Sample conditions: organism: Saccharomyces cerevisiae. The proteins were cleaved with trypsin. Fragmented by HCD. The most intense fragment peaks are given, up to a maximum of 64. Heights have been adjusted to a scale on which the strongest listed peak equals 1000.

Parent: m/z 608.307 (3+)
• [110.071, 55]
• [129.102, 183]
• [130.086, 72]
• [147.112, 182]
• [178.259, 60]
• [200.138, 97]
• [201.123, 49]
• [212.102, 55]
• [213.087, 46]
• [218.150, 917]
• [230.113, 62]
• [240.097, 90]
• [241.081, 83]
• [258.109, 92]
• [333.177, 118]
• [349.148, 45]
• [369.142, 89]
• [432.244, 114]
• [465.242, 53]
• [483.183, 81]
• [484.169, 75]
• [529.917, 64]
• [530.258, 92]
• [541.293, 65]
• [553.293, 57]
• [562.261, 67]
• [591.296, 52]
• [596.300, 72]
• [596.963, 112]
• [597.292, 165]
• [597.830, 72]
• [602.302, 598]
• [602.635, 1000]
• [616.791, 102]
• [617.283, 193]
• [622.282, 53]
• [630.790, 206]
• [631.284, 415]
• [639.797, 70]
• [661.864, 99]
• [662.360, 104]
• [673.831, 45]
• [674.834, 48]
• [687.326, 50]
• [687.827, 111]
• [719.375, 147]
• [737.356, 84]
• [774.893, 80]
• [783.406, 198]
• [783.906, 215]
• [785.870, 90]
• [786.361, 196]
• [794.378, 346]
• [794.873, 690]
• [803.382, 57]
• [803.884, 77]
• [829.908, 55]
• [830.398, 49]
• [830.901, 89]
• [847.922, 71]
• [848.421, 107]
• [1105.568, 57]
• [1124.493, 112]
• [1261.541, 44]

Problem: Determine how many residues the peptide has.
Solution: Residue count: 15.

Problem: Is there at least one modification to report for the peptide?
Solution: No.

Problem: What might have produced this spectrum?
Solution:
1. QEQDQIRNEHIVDAK, probability 99%

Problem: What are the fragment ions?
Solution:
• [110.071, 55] imm H
• [129.102, 183] y1-18
• [130.086, 72] y1-17
• [147.112, 182] y1
• [178.259, 60] ?
• [200.138, 97] y2-18
• [201.123, 49] y2-17
• [212.102, 55] ?
• [213.087, 46] ?
• [218.150, 917] y2
• [230.113, 62] a2
• [240.097, 90] b2-18
• [241.081, 83] b2-17
• [258.109, 92] b2
• [333.177, 118] y3
• [349.148, 45] ?
• [369.142, 89] b3-17
• [432.244, 114] y4
• [465.242, 53] HIVD internal
• [483.183, 81] b4-18
• [484.169, 75] b4-17
• [529.917, 64] ?
• [530.258, 92] ?
• [541.293, 65] y9^2
• [553.293, 57] ?
• [562.261, 67] b9-18^2
• [591.296, 52] ?
• [596.300, 72] ?
• [596.963, 112] ?
• [597.292, 165] ?
• [597.830, 72] y10^2
• [602.302, 598] parent-18^3
• [602.635, 1000] parent-17^3
• [616.791, 102] ?
• [617.283, 193] ?
• [622.282, 53] ?
• [630.790, 206] b10-18^2
• [631.284, 415] b10-17^2
• [639.797, 70] b10^2
• [661.864, 99] y11^2
• [662.360, 104] y11^2 isotope
• [673.831, 45] ?
• [674.834, 48] ?
• [687.326, 50] b11-18^2
• [687.827, 111] b11-17^2
• [719.375, 147] y12^2
• [737.356, 84] b12-17^2
• [774.893, 80] y13-17^2
• [783.406, 198] y13^2
• [783.906, 215] y13^2 isotope
• [785.870, 90] ?
• [786.361, 196] ?
• [794.378, 346] b13-18^2
• [794.873, 690] b13-17^2
• [803.382, 57] b13^2
• [803.884, 77] b13^2 isotope
• [829.908, 55] b14-18^2
• [830.398, 49] b14-17^2
• [830.901, 89] b14-17^2 isotope
• [847.922, 71] y14^2
• [848.421, 107] y14^2 isotope
• [1105.568, 57] ?
• [1124.493, 112] b9-17
• [1261.541, 44] b10-17